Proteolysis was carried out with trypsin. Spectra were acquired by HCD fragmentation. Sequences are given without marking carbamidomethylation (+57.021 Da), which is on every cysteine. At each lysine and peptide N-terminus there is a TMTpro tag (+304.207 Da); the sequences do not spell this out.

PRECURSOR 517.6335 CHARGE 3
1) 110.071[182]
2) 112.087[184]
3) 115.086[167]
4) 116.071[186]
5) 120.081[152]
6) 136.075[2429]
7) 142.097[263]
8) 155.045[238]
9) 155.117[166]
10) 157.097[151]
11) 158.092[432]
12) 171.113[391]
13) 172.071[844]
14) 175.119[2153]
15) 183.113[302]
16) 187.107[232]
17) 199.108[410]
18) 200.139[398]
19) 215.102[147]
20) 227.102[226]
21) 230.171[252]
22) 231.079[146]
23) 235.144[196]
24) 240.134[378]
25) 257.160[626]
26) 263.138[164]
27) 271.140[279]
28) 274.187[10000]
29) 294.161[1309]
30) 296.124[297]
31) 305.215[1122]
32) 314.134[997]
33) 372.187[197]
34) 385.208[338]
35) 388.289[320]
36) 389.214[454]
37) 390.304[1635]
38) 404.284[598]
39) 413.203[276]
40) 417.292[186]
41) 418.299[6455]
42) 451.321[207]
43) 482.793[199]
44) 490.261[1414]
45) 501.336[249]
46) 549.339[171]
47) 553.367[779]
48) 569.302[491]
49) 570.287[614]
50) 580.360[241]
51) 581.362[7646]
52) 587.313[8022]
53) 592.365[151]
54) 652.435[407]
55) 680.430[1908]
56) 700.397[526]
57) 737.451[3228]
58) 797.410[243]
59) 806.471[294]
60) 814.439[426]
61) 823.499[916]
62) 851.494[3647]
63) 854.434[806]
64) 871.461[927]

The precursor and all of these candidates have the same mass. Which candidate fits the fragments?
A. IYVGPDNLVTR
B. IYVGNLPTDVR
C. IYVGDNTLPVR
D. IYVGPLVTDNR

Option B. Totals of matched b and y ions: 7 for A, 14 for B, 8 for C and 7 for D.

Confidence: 0.99
Assignments: 274.19 is y2; 587.31 is y5; 581.36 is b2; 418.30 is b1; 851.49 is b5; 737.45 is b4; 136.08 is imm(Y); 175.12 is y1; 680.43 is b3; 390.30 is a1; 490.26 is y4; 294.16 is y5(2+); 305.22 is whole tag; 314.13 is internal PTD; 871.46 is y8; 823.50 is a5; 172.07 is internal GN; 854.43 is y8-NH3; 553.37 is a2; 257.16 is y2-NH3; 570.29 is y5-NH3; 700.40 is y6; 569.30 is y5-H2O; 389.21 is y3; 158.09 is y1-NH3; 814.44 is y7; 199.11 is internal PT; 652.44 is a3; 171.11 is internal PT-CO; 296.12 is internal PTD-H2O; 271.14 is internal VGN; 413.20 is internal PTDV; 797.41 is y7-NH3; 187.11 is internal DV-CO; 372.19 is y3-NH3; 235.14 is internal YV-CO; 112.09 is imm(R-NH3); 263.14 is internal YV; 157.10 is internal VG; 215.10 is internal DV